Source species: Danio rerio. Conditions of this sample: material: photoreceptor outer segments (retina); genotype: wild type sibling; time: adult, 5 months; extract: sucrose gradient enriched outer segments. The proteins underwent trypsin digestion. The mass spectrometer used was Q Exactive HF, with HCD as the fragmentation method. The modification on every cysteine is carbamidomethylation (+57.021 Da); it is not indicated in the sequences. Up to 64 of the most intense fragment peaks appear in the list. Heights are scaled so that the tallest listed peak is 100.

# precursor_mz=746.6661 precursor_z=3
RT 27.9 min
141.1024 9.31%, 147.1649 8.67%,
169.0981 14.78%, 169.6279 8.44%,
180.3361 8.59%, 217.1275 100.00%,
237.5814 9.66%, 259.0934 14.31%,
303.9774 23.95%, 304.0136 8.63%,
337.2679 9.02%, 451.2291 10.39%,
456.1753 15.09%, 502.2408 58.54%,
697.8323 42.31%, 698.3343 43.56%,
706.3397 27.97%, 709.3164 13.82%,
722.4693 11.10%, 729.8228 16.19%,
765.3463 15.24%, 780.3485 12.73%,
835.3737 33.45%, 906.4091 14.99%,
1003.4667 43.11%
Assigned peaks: y8 at 706.3397; y9 +E at 835.3737; y10 +A at 906.4091; y11 +P at 1003.4667; y11^2 at 502.2408; y16^2 at 729.8228; y17^2 +A at 765.3463; b2 +EE at 259.0934; b7 at 709.3164; b8 +A at 780.3485; AP-CO internal at 141.1024; AP internal at 169.0981; PPANA internal at 451.2291; PDGDA internal at 456.1753
Plausible peptides:
1. EEAPPANAPDGDAPAEGSASAGEK [90%]
Modifications: none
Chemical formula: C91H140N26O40
Error: +2.0 ppm
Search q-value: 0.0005
Taxon: Danio rerio
Order not fixed by the main ion series: A3-N7, P9-A13, G17-K24